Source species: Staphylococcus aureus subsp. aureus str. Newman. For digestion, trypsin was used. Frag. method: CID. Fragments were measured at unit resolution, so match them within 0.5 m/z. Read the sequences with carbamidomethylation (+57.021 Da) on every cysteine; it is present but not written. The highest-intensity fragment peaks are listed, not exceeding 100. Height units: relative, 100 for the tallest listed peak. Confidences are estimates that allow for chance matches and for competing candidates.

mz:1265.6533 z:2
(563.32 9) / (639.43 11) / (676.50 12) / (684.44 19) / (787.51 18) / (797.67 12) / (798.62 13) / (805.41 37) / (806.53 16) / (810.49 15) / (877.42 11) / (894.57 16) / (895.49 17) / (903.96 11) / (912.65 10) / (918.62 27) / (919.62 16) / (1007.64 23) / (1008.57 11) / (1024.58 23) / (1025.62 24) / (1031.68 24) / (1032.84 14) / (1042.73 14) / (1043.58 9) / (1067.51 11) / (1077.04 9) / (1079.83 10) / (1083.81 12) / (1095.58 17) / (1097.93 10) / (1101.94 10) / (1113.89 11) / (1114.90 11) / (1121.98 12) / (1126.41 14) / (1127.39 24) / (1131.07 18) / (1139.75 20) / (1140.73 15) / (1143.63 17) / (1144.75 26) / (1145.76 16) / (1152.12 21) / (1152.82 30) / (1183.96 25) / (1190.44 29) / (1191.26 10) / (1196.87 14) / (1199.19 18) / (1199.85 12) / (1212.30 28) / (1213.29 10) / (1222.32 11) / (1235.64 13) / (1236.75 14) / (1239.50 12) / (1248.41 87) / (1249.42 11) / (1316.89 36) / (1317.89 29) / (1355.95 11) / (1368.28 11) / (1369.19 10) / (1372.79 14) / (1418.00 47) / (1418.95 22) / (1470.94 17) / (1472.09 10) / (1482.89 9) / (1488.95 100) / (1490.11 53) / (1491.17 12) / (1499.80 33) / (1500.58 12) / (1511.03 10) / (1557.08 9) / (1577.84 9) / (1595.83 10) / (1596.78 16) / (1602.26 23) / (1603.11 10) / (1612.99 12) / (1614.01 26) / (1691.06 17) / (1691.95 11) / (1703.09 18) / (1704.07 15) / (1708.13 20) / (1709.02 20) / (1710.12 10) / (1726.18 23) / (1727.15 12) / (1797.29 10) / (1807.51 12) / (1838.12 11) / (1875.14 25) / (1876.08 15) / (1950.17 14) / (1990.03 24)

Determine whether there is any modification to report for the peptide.
No.

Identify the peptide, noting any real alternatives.
QVTVNNGDTIATGDLLIEIEKATD 0.99

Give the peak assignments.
{"1488.95": "y14", "1490.11": "y14 isotope", "1418.00": "y13", "805.41": "y7", "1316.89": "y12", "1499.80": "b15", "1317.89": "y12 isotope", "918.62": "y8", "1144.75": "y10", "1875.14": "y18", "1031.68": "y9", "1025.62": "b10-NH3", "1024.58": "b10-H2O", "1726.18": "b17", "1418.95": "y13 isotope", "1708.13": "b17-H2O", "1703.09": "y16", "787.51": "y7-H2O", "1470.94": "y14-H2O", "806.53": "y7 isotope", "919.62": "y8 isotope", "1145.76": "y10 isotope", "1704.07": "y16 isotope", "810.49": "b8-H2O", "1876.08": "y18 isotope", "1032.84": "y9 isotope", "1042.73": "b10", "1950.17": "b19-H2O", "676.50": "y6", "1727.15": "b17 isotope", "1612.99": "b16", "639.43": "b6-NH3", "1838.12": "b18-NH3", "1472.09": "y14-H2O isotope", "912.65": "b9-NH3", "1101.94": "y21++", "563.32": "y5", "1482.89": "b15-NH3", "1043.58": "b10 isotope"}

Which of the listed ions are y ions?
y5, y6, y7, y8, y9, y10, y12, y13, y14, y16, y18 and y21.